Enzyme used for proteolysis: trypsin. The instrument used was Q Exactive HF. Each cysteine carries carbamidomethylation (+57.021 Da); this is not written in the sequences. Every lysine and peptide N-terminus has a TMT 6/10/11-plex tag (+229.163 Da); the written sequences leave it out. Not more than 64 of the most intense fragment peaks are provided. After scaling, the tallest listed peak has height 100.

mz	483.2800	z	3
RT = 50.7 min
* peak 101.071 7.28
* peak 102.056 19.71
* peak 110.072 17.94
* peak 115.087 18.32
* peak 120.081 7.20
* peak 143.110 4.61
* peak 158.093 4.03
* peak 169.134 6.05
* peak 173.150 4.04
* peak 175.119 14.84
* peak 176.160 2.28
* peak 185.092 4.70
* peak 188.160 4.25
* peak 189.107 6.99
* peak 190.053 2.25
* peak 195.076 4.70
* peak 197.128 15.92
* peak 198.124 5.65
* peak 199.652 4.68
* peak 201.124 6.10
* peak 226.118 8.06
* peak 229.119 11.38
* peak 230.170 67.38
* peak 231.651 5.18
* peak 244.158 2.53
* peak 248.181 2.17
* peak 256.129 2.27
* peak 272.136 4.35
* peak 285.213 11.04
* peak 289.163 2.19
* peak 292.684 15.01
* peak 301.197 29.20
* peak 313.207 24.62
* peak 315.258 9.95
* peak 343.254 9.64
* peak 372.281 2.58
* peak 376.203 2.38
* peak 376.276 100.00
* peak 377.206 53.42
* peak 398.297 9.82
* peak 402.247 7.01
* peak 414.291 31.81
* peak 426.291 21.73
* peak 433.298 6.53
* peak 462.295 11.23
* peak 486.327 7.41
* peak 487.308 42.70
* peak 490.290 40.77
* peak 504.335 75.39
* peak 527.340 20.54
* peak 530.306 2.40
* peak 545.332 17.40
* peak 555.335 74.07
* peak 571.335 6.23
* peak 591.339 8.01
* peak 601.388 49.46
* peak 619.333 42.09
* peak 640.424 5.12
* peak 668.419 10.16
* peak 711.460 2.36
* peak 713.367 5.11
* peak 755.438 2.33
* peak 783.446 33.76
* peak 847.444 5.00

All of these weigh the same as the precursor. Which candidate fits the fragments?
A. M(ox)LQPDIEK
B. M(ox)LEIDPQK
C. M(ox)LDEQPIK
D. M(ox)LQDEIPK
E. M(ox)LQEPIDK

Answer: B

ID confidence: very strong, 99%
Fragment matches:
101.07: Imm-Q
102.06: Imm-E
198.12: int. PQ-CO
201.12: int. ID-CO
226.12: int. PQ
229.12: int. ID
230.17: cleaved tag
244.16: y2-NH3²⁺
292.68: y3-NH3²⁺
301.20: y3²⁺
376.28: y1
377.21: b1
426.29: b2-CH4SO
462.30: a2
486.33: y2-H2O
487.31: y2-NH3
490.29: b2
504.34: y2
555.34: b3-CH4SO
591.34: a3
601.39: y3
619.33: b3
668.42: b4-CH4SO
783.45: b5-CH4SO
847.44: b5